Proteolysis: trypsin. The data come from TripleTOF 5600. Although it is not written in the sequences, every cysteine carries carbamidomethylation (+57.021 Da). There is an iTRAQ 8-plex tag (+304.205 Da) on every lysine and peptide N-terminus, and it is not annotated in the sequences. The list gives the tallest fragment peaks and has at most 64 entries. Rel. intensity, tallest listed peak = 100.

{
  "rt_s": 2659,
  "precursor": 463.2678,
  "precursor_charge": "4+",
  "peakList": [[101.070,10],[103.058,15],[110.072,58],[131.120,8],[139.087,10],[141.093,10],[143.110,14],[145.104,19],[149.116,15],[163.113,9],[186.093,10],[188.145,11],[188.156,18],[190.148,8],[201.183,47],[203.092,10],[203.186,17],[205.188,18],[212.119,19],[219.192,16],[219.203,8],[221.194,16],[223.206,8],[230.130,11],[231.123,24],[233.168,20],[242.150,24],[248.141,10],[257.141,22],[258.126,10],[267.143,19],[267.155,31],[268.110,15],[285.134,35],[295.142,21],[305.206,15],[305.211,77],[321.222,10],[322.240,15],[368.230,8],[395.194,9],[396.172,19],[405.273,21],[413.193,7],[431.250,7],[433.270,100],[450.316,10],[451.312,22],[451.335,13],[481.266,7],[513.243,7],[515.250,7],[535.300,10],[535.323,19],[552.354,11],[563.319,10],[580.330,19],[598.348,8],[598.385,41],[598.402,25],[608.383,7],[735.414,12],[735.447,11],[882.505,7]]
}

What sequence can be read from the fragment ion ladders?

A precursor at m/z 463.2678 with charge 4+ means a neutral mass of 1849.042 Da.

y fragments, read from the C-terminus, starting with one water and one proton (19.018):
y1 451.312: +432.294 = K(+304.21)
y2 598.385: +147.073 = F
y3 735.447: +137.062 = H
y4 882.505: +147.058 = F
Last y ion to MH+: 967.54 = a gap that this step does not resolve

Reading from the N-terminal end, the b series starts at a proton (1.007):
b1 433.270: +432.263 = Q with the terminal +304.21
b2 580.330: +147.060 = F

Across the two ladders, b 580.330 to the complement of y 882.505: 388.22 = a gap that this step does not resolve

So far the sequence reads QF[gap 388.22]FHFK, with masses in place of the unread parts.

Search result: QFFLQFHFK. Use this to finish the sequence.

Gap 388.22 -> FLQ (388.211)
The whole peptide comes to 1849.050 Da, against 1849.042 measured.

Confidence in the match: 99%
What each peak is: 433.270 -> b1, 305.211 -> cleaved tag, 110.072 -> immonium H, 598.385 -> y2, 451.312 -> y1, 405.273 -> a1, 580.330 -> b2, 552.354 -> a2, 735.447 -> y3, 101.070 -> immonium Q, 563.319 -> b2-NH3, 368.230 -> y3++, 413.193 -> int(QFH), 882.505 -> y4